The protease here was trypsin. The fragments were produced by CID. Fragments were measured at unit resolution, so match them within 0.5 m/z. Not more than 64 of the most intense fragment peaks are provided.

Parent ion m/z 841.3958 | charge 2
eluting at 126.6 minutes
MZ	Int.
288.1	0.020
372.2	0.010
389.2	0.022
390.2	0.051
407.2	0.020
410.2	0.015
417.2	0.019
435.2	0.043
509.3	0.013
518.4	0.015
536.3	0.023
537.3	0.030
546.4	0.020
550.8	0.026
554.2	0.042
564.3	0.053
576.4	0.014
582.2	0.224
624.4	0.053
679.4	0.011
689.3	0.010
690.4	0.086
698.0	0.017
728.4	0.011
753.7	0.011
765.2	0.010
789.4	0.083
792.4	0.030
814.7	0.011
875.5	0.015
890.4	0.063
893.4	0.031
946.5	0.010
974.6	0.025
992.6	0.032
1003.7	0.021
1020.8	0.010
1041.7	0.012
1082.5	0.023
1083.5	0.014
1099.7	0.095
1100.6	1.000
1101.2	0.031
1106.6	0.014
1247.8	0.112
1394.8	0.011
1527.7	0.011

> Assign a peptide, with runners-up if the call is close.
DGDFFPLTVNYEEK(+8)
Confidence in the match: near certain

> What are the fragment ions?
407.2 a4 | 435.2 b4 | 550.8 y9^2 | 554.2 a5 | 564.3 b5-H2O | 582.2 b5 | 624.4 y10^2 | 690.4 y5 | 789.4 y6 | 792.4 b7 | 890.4 y7 | 893.4 b8 | 974.6 b9-H2O | 992.6 b9 | 1003.7 y8 | 1082.5 y9-H2O | 1100.6 y9 | 1106.6 b10 | 1247.8 y10 | 1527.7 b13